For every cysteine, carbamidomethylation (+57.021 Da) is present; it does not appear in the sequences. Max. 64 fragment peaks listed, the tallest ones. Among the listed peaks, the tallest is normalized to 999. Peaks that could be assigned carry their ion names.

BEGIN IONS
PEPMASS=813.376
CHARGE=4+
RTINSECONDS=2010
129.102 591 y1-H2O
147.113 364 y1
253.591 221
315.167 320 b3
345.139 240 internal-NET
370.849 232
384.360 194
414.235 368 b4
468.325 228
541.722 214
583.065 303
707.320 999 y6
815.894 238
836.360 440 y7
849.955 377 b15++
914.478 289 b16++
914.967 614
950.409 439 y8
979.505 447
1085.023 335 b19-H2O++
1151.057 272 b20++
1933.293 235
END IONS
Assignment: DKAVASKIRKEEVDEEEDDNNETNESEK (confidence 90%)
PTMs: none; Theoretical neutral mass: 3249.4757 Da; Explained intensity: 63%; Bonds covered: 8 of 27; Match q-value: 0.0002; From protein: RE1-silencing transcription factor-like isoform X4 (LOC113493546, A0A7E5VGK3); Organism: Trichoplusia ni; Neutral mass: 3249.475 Da

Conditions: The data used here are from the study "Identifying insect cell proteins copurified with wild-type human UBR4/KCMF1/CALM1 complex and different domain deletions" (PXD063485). Species sampled: Trichoplusia ni. The sample: strain: High Five cells; material: purified recombinant human UBR4/KCMF1/CALM1 complex with copurified insect proteins; extract: HisTrap affinity and size-exclusion purification. Enzymatic digestion was performed using Asp-N. The instrument was Orbitrap Exploris 480, and the fragmentation method was HCD.